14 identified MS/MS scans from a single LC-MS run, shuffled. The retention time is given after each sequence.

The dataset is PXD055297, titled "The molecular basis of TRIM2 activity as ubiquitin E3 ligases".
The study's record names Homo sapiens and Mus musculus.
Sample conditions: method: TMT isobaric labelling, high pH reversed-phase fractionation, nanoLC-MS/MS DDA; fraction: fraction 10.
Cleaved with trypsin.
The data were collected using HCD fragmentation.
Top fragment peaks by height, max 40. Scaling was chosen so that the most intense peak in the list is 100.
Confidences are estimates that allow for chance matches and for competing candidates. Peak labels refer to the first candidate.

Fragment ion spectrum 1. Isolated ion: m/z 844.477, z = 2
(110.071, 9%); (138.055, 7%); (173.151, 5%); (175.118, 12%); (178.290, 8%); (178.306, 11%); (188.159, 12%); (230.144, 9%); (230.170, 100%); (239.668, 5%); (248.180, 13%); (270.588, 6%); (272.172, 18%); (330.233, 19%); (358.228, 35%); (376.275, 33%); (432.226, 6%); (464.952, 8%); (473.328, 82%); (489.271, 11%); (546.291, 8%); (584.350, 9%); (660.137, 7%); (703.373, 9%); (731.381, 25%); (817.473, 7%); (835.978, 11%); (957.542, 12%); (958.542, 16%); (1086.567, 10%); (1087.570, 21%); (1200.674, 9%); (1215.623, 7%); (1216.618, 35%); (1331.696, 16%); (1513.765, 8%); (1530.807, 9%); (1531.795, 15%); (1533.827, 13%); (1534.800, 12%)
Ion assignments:
m/z 376.275: y1
m/z 473.328: y2
m/z 358.228: b1
m/z 489.271: b2
m/z 546.291: b3
m/z 731.381: b5
m/z 957.542: b7
m/z 1086.567: b8
m/z 1215.623: b9
m/z 330.233: a1
m/z 703.373: a5
m/z 230.170: intact tag
Peptide call: [TMT6plex]-QMGGQLLEEPK[TMT6plex]
Posterior probability: 99%
RT (min): 56.1

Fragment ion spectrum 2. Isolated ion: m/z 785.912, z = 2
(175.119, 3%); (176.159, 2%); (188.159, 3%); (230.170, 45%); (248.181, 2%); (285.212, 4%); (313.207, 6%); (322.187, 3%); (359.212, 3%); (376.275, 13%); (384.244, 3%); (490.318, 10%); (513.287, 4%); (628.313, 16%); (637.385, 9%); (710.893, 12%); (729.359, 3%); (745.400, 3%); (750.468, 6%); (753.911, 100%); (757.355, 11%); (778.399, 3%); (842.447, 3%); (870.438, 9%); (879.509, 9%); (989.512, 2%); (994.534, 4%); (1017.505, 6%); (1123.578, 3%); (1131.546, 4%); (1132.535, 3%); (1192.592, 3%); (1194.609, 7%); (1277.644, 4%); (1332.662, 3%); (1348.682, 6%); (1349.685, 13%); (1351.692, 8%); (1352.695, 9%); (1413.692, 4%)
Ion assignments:
m/z 376.275: y1
m/z 490.318: y2
m/z 637.385: y3
m/z 750.468: y4
m/z 879.509: y5
m/z 994.534: y6
m/z 1123.578: y7
m/z 1194.609: y8
m/z 384.244: b2-CH4SO
m/z 513.287: b3-CH4SO
m/z 628.313: b4-CH4SO
m/z 757.355: b5-CH4SO
m/z 870.438: b6-CH4SO
m/z 1017.505: b7-CH4SO
m/z 1131.546: b8-CH4SO
m/z 753.911: parent-CH4SO++
m/z 230.170: intact tag
Peptide call: [TMT6plex]-M[Oxidation]AEDELFNK[TMT6plex]
Posterior probability: 99%
RT (min): 55.7

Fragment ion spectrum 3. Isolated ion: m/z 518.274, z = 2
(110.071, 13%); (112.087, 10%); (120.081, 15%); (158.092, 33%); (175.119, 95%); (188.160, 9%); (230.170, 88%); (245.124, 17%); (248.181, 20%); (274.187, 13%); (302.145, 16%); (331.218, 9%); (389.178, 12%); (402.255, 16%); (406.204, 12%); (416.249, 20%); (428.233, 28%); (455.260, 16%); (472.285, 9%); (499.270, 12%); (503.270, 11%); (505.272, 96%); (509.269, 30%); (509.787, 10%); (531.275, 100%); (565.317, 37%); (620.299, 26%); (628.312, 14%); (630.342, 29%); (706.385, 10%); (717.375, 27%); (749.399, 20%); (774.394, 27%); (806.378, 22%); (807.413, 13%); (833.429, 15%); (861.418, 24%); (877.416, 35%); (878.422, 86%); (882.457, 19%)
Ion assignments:
m/z 175.119: y1
m/z 406.204: y4
m/z 505.272: y5
m/z 620.299: y6
m/z 416.249: b1
m/z 531.275: b2
m/z 630.342: b3
m/z 717.375: b4
m/z 774.394: b5
m/z 158.092: y1-NH3
m/z 245.124: y2-NH3
m/z 302.145: y3-NH3
m/z 389.178: y4-NH3
m/z 509.269: parent-H2O++
m/z 112.087: immonium R-NH3
m/z 230.170: intact tag
Peptide call: [TMT6plex]-WDVSGSR
Posterior probability: 99%
RT (min): 35.3

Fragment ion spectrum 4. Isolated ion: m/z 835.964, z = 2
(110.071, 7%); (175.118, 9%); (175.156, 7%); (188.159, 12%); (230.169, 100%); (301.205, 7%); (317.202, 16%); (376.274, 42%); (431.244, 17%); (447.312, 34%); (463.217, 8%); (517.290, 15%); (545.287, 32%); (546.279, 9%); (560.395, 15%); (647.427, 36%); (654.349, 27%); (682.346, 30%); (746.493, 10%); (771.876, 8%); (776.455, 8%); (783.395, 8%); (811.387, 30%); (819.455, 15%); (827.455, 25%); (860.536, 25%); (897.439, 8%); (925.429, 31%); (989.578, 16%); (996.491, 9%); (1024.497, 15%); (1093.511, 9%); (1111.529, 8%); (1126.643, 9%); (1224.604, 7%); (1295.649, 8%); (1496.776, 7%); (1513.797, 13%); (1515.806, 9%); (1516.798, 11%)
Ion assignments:
m/z 376.274: y1
m/z 447.312: y2
m/z 560.395: y3
m/z 647.427: y4
m/z 746.493: y5
m/z 860.536: y6
m/z 989.578: y7
m/z 1126.643: y8
m/z 317.202: b1
m/z 431.244: b2
m/z 545.287: b3
m/z 682.346: b4
m/z 811.387: b5
m/z 925.429: b6
m/z 463.217: b6++
m/z 1024.497: b7
m/z 1111.529: b8
m/z 1224.604: b9
m/z 1295.649: b10
m/z 1093.511: b8-H2O
m/z 517.290: a3
m/z 654.349: a4
m/z 783.395: a5
m/z 897.439: a6
m/z 827.455: parent-NH3++
m/z 110.071: immonium H
m/z 230.169: intact tag
Peptide call: [TMT6plex]-SNNHENVSLAK[TMT6plex]
Posterior probability: 99%
RT (min): 26.0

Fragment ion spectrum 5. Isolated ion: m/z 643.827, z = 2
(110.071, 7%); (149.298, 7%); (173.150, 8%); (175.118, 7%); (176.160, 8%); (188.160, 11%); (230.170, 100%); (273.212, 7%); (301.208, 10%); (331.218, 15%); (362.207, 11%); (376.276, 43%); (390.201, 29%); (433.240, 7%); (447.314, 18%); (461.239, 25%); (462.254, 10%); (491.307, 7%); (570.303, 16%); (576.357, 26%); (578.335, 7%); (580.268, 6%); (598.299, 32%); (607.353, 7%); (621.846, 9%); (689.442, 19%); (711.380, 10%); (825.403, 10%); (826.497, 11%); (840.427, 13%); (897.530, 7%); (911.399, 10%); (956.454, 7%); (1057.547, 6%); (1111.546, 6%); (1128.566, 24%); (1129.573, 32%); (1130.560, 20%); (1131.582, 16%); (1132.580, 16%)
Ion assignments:
m/z 376.276: y1
m/z 491.307: y2
m/z 578.335: y3
m/z 825.403: y5
m/z 956.454: y6
m/z 331.218: b1
m/z 462.254: b2
m/z 230.170: intact tag
Peptide call: [TMT6plex]-TMSC[Carbamidomethyl]SDK[TMT6plex]
Posterior probability: 98%
RT (min): 21.9

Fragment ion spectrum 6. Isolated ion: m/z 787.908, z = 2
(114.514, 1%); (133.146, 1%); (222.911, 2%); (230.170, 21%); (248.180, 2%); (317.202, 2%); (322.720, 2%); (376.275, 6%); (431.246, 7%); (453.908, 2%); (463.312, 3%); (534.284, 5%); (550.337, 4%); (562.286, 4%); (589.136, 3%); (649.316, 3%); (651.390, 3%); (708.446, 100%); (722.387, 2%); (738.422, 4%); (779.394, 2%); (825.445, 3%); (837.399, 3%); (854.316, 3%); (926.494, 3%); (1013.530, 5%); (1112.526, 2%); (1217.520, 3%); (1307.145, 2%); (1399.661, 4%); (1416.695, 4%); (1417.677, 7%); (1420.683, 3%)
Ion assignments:
m/z 376.275: y1
m/z 463.312: y2
m/z 550.337: y3
m/z 651.390: y4
m/z 738.422: y5
m/z 825.445: y6
m/z 926.494: y7
m/z 1013.530: y8
m/z 317.202: b1
m/z 431.246: b2
m/z 562.286: b3
m/z 649.316: b4
m/z 837.399: b6
m/z 1112.526: b9
m/z 534.284: a3
m/z 779.394: parent-NH3++
m/z 230.170: intact tag
Peptide call: [TMT6plex]-SNMSTSSTSSK[TMT6plex]
Posterior probability: 99%
RT (min): 20.0

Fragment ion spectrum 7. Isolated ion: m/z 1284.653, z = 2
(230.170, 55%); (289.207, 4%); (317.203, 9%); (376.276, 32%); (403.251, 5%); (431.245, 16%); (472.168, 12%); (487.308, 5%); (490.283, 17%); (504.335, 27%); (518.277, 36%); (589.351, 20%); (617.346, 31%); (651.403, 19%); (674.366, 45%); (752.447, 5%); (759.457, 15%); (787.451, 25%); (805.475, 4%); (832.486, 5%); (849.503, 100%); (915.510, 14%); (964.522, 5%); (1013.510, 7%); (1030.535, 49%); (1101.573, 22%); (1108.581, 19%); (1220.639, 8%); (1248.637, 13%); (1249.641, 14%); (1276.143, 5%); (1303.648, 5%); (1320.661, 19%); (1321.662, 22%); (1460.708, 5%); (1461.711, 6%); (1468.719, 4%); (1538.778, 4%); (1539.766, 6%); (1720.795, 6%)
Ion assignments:
m/z 376.276: y1
m/z 504.335: y2
m/z 651.403: y3
m/z 752.447: y4
m/z 849.503: y5
m/z 964.522: y6
m/z 1108.581: y8
m/z 1320.661: y10
m/z 1538.778: y12
m/z 317.203: b1
m/z 431.245: b2
m/z 518.277: b3
m/z 617.346: b4
m/z 674.366: b5
m/z 787.451: b6
m/z 915.510: b7
m/z 1030.535: b8
m/z 1101.573: b9
m/z 1248.637: b10
m/z 487.308: y2-NH3
m/z 1013.510: b8-NH3
m/z 289.207: a1
m/z 403.251: a2
m/z 490.283: a3
m/z 589.351: a4
m/z 759.457: a6
m/z 1220.639: a10
m/z 1276.143: parent-NH3++
m/z 472.168: int PDGSD
m/z 230.170: intact tag
m/z 1249.641: b10 iso1
m/z 1321.662: y10 iso1
Peptide call: [TMT6plex]-SNSVGIQDAFPDGSDPTFQK[TMT6plex]
Posterior probability: 99%
RT (min): 68.9

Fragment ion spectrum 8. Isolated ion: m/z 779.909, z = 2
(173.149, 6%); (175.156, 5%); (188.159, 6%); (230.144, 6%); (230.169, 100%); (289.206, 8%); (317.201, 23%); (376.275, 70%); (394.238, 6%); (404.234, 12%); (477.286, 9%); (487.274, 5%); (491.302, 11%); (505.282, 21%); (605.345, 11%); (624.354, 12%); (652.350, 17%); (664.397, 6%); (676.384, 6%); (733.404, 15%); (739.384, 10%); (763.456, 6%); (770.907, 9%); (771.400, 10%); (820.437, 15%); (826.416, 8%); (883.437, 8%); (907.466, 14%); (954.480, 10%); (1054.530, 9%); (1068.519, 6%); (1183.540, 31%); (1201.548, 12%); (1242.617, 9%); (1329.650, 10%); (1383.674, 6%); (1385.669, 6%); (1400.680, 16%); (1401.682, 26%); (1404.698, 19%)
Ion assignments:
m/z 376.275: y1
m/z 491.302: y2
m/z 605.345: y3
m/z 676.384: y4
m/z 733.404: y5
m/z 820.437: y6
m/z 907.466: y7
m/z 1054.530: y8
m/z 1242.617: y10
m/z 317.201: b1
m/z 404.234: b2
m/z 505.282: b3
m/z 652.350: b4
m/z 739.384: b5
m/z 826.416: b6
m/z 883.437: b7
m/z 954.480: b8
m/z 1068.519: b9
m/z 1183.540: b10
m/z 487.274: b3-H2O
m/z 289.206: a1
m/z 477.286: a3
m/z 624.354: a4
m/z 770.907: parent-H2O++
m/z 771.400: parent-NH3++
m/z 230.169: intact tag
Peptide call: [TMT6plex]-SSTFSSGANDK[TMT6plex]
Posterior probability: 99%
RT (min): 28.6

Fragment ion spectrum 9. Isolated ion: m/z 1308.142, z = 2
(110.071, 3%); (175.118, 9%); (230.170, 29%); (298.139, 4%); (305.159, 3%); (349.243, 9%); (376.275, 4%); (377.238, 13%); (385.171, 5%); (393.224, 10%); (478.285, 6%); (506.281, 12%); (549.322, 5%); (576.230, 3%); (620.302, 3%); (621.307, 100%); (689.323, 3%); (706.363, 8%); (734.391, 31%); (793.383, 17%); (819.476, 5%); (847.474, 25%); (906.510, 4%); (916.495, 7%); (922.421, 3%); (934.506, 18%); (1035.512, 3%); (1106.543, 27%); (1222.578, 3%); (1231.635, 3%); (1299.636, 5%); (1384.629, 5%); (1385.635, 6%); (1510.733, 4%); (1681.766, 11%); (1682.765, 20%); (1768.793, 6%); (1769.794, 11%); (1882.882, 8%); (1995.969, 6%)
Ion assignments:
m/z 175.118: y1
m/z 393.224: y3
m/z 793.383: y7
m/z 922.421: y8
m/z 1035.512: y9
m/z 1106.543: y10
m/z 1384.629: y12
m/z 1681.766: y15
m/z 1768.793: y16
m/z 377.238: b1
m/z 506.281: b2
m/z 621.307: b3
m/z 734.391: b4
m/z 847.474: b5
m/z 934.506: b6
m/z 1231.635: b9
m/z 305.159: y2-NH3
m/z 689.323: y6-NH3
m/z 916.495: b6-H2O
m/z 349.243: a1
m/z 478.285: a2
m/z 819.476: a5
m/z 906.510: a6
m/z 298.139: int PAE
m/z 385.171: int SPAE
m/z 576.230: int PAEYD
m/z 230.170: intact tag
m/z 1385.635: y12 iso1
m/z 1682.765: y15 iso1
m/z 1769.794: y16 iso1
Peptide call: [TMT6plex]-FEDILSPAEYDALESPSEAFR
Posterior probability: 99%
RT (min): 87.1

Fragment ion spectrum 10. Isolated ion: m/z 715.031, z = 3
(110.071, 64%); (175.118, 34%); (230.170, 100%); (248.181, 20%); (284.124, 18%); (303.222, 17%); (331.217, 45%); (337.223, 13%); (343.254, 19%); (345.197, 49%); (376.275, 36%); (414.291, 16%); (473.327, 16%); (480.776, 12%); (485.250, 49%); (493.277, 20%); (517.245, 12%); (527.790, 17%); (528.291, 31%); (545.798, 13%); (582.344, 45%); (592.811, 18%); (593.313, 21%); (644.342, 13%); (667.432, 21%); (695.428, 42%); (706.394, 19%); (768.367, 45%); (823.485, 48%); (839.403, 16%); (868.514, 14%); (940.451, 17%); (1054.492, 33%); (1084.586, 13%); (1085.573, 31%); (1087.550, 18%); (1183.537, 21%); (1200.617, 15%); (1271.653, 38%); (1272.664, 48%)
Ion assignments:
m/z 175.118: y1
m/z 485.250: y3
m/z 768.367: y6
m/z 839.403: y7
m/z 940.451: y8
m/z 1054.492: y9
m/z 1183.537: y10
m/z 331.217: b1
m/z 582.344: b4
m/z 695.428: b5
m/z 823.485: b6
m/z 480.776: b7++
m/z 593.313: b9-H2O++
m/z 303.222: a1
m/z 667.432: a5
m/z 284.124: int PAD
m/z 493.277: int PPGLQ
m/z 110.071: immonium H
m/z 230.170: intact tag
Peptide call: [TMT6plex]-TPPGLQHENTAPADYFR
Posterior probability: 99%
RT (min): 52.4

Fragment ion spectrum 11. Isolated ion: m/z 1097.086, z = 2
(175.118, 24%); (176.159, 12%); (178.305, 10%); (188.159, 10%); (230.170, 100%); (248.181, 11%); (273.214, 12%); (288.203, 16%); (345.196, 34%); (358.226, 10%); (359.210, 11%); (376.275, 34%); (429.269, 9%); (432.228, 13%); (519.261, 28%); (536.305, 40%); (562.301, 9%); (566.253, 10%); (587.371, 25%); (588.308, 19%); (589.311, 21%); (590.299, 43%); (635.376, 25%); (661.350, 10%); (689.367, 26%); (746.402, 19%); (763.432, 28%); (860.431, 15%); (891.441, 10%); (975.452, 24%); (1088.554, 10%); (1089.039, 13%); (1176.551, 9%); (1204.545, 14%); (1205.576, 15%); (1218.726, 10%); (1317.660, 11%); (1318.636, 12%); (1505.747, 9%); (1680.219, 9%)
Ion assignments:
m/z 376.275: y1
m/z 536.305: y2
m/z 635.376: y3
m/z 763.432: y4
m/z 345.196: b1
m/z 432.228: b2
m/z 519.261: b3
m/z 590.299: b4
m/z 689.367: b5
m/z 860.431: b7
m/z 975.452: b8
m/z 1317.660: b11
m/z 562.301: a4
m/z 230.170: intact tag
Peptide call: [TMT6plex]-DSSAVGNDTQLIQVC[Carbamidomethyl]K[TMT6plex]
Posterior probability: 99%
RT (min): 58.2

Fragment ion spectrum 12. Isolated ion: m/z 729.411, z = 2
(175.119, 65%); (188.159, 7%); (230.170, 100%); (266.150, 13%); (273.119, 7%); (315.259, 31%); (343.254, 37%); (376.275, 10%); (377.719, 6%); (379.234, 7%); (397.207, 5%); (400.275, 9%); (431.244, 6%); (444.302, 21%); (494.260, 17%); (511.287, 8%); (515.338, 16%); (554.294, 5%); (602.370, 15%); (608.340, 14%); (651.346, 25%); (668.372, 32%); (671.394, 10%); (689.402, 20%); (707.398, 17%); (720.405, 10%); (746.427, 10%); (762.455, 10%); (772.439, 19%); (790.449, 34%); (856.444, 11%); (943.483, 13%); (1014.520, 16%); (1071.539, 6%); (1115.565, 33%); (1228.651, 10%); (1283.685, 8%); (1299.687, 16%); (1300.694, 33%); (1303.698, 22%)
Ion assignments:
m/z 175.119: y1
m/z 668.372: y6
m/z 856.444: y8
m/z 943.483: y9
m/z 1014.520: y10
m/z 1115.565: y11
m/z 343.254: b1
m/z 444.302: b2
m/z 515.338: b3
m/z 602.370: b4
m/z 689.402: b5
m/z 790.449: b6
m/z 273.119: y2-NH3
m/z 554.294: y5-NH3
m/z 651.346: y6-NH3
m/z 671.394: b5-H2O
m/z 772.439: b6-H2O
m/z 315.259: a1
m/z 762.455: a6
m/z 720.405: parent-H2O++
m/z 266.150: int PPA
m/z 379.234: int PPAL
m/z 397.207: int PALD
m/z 494.260: int PPALD
m/z 230.170: intact tag
Peptide call: [TMT6plex]-LTASSTPPALDR
Posterior probability: 99%
RT (min): 44.2

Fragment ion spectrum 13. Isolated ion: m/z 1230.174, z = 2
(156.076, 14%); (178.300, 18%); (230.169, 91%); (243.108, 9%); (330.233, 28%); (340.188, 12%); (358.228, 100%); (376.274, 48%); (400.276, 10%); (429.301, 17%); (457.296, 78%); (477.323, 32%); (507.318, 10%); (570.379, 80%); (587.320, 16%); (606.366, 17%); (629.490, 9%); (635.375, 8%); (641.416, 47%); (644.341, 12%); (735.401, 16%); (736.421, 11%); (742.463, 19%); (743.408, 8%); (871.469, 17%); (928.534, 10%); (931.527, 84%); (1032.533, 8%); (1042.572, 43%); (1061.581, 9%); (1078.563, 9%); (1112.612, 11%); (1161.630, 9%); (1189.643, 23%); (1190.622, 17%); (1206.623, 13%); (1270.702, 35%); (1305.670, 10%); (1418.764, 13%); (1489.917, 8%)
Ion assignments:
m/z 376.274: y1
m/z 477.323: y2
m/z 606.366: y3
m/z 735.401: y4
m/z 931.527: y6
m/z 1270.702: y9
m/z 358.228: b1
m/z 457.296: b2
m/z 570.379: b3
m/z 641.416: b4
m/z 742.463: b5
m/z 1042.572: b8
m/z 1189.643: b9
m/z 330.233: a1
m/z 429.301: a2
m/z 340.188: int PLE
m/z 230.169: intact tag
Peptide call: [TMT6plex]-QVLATGQDFPLEPVEETK[TMT6plex]
Posterior probability: 99%
RT (min): 78.6

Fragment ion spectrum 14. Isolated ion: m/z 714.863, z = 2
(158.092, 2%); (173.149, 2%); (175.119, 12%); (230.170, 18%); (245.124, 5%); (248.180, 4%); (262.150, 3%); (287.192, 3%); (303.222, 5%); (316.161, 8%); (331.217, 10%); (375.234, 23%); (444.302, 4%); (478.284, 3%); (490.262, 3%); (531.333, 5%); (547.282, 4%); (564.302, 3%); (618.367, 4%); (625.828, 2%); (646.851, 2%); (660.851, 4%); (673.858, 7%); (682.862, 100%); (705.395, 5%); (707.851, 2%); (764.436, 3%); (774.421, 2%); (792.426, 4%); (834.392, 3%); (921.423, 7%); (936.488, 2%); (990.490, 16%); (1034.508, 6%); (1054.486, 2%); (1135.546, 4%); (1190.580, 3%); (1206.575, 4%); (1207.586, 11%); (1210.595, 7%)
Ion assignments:
m/z 175.119: y1
m/z 262.150: y2
m/z 375.234: y3
m/z 490.262: y4
m/z 331.217: b1
m/z 444.302: b2
m/z 531.333: b3
m/z 618.367: b4
m/z 705.395: b5
m/z 792.426: b6
m/z 1054.486: b8
m/z 158.092: y1-NH3
m/z 245.124: y2-NH3
m/z 834.392: y8-CH4SO
m/z 921.423: y9-CH4SO
m/z 1034.508: y10-CH4SO
m/z 774.421: b6-H2O
m/z 990.490: b8-CH4SO
m/z 303.222: a1
m/z 764.436: a6
m/z 682.862: parent-CH4SO++
m/z 230.170: intact tag
Peptide call: [TMT6plex]-TLSSSSM[Oxidation]DLSR
Posterior probability: 99%
RT (min): 28.6